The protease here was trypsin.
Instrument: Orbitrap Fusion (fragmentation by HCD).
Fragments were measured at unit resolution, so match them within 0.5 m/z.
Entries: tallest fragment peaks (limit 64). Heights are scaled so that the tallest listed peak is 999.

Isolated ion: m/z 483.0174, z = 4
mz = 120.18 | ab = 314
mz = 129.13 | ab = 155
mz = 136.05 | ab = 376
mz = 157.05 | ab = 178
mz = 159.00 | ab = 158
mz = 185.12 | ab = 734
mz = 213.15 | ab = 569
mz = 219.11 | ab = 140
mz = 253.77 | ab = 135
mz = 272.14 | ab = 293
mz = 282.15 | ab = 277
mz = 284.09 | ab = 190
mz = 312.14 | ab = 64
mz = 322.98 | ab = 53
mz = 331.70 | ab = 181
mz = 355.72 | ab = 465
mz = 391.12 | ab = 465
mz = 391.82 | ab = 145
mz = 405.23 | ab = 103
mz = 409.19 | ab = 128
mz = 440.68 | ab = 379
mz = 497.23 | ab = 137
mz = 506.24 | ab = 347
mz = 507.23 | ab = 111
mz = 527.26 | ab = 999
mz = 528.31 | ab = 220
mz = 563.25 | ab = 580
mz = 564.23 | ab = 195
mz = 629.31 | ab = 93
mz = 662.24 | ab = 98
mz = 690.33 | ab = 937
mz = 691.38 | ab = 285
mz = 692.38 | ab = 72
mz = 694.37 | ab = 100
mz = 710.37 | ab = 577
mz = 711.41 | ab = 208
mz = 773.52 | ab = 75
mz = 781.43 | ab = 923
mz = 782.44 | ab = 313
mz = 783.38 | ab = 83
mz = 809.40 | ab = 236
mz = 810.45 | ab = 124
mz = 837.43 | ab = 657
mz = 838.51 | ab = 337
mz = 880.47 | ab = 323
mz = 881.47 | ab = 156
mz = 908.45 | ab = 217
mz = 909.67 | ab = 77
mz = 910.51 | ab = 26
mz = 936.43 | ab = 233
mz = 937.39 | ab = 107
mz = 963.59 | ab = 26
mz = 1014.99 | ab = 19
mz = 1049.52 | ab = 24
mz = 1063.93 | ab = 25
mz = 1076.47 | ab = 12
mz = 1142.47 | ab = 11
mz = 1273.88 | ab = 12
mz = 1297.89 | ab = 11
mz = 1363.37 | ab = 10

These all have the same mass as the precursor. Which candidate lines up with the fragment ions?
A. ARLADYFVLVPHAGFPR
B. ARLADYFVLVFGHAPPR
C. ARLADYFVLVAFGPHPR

It's C: ARLADYFVLVAFGPHPR.

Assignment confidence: 99%
Peak identities:
527.26	b5
690.33	b6
781.43	y7
837.43	b7
563.25	y5
710.37	y6
391.12	y3-H2O or y7^2
355.72	y6^2
440.68	y8^2
136.05	imm Y
506.24	y4
838.51	b7 iso1
880.47	y8
120.18	imm F
782.44	y7 iso1
272.14	y2
691.38	b6 iso1
282.15	y5^2
809.40	a7
936.43	b8
528.31	b5 iso1
711.41	y6 iso1
564.23	y5 iso1
157.05	y1-H2O
881.47	y8 iso1
497.23	y9^2
253.77	y4^2
409.19	y3
507.23	y4 iso1
937.39	b8 iso1
1049.52	b9